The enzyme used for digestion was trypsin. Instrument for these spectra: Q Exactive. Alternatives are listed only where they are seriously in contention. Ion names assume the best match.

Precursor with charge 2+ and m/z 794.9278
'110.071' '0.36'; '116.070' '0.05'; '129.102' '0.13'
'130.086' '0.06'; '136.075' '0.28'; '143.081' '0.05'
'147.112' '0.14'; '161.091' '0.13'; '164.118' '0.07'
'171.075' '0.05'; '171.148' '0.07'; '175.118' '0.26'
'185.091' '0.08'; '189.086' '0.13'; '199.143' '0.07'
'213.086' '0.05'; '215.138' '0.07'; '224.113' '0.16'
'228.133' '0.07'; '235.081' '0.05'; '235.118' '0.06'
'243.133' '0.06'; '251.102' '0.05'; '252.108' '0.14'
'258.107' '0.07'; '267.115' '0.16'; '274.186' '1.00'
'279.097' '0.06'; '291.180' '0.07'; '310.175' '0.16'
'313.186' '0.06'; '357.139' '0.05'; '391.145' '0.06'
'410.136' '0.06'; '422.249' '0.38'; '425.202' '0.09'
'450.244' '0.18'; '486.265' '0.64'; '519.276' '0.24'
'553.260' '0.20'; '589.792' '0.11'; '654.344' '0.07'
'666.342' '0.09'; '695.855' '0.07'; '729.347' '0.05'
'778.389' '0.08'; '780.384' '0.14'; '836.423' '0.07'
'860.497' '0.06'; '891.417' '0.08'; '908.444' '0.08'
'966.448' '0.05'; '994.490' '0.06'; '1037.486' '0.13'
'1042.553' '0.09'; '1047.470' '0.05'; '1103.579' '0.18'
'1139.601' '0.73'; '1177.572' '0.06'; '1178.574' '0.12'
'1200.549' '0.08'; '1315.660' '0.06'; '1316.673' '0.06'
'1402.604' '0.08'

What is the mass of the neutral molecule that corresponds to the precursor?
1587.841 Da; that is (m/z − 1.00728) times 2.

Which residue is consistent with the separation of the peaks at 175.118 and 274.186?
The observed gap, 99.068, agrees with the residue mass of valine (V), 99.068.

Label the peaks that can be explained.
175.12 y1 +R, 274.19 y2 +V, 486.27 y4 +PD, 729.35 y6 +QD, 1042.55 y9 +SLI, 1139.60 y10 +P, 695.86 y12²⁺ +NH, 199.14 b2 +VV, 313.19 b3 +N, 450.24 b4 +H, 860.50 b8, 1103.58 b10 +QD, 1315.66 b12 +PD, 171.15 a2, 422.25 a4, 185.09 int(PS), 213.09 int(DP), 224.11 int(NH-CO), 235.12 int(HP), 252.11 int(NH), 654.34 int(PSLIQD), 110.07 imm. H, 1316.67 b12+i

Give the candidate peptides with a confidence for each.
{"VVNHPSLIQDPDVR": "99%"}
Looks chimeric with: TSSDYEQNLGADYK [z=2] - 147.11 y1, 189.09 b2, 310.18 y2, 391.15 b4, 425.20 y3, 553.26 y5, 666.34 y6, 780.38 y7, 908.44 y8, 1037.49 y9, 1200.55 y10, 1402.60 y12